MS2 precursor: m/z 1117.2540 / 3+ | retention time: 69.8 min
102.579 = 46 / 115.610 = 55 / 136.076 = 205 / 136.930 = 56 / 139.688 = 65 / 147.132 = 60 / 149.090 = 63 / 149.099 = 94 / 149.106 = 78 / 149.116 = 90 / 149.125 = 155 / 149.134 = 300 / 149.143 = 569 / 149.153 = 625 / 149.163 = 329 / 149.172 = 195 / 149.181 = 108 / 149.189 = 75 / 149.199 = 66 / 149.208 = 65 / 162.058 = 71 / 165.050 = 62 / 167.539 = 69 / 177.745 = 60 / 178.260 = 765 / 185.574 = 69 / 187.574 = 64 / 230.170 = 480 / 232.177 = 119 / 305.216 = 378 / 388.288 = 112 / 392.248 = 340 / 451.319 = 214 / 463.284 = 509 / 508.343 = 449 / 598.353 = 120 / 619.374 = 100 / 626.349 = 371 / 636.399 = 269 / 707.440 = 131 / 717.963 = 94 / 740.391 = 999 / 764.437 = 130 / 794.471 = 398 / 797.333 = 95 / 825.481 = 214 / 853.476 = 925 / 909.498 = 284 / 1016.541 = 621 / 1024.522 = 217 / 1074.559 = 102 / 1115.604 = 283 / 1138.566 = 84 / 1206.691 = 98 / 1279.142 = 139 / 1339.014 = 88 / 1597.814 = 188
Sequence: (+304.21)-SAYNIYVSESFQEAK(+304.21)DDSAQGK(+304.21)
Probability correct: 0.99
Calculated mass: 3348.7296 Da
Precursor error: +3.2 ppm
Intensity explained: 56%
Cleavages seen: 16 of 21
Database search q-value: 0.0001
Species: Mus musculus
Marked peaks: imm(Y) 136.076, cleaved tag 305.216, b1 392.248, y1 451.319, b2 463.284, y2 508.343, a3 598.353, y3-NH3 619.374, b3 626.349, y3 636.399, y4 707.440, b4 740.391, y9++ 764.437, y5 794.471, a5 825.481, b5 853.476, y6 909.498, b6 1016.541, y7 1024.522, y14++ 1074.559, b7 1115.604

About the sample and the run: This sample is of Mus musculus origin. Sample conditions: material: heart. The proteins had been digested by trypsin. Fragment spectra were generated by HCD and measured on Orbitrap Fusion Lumos.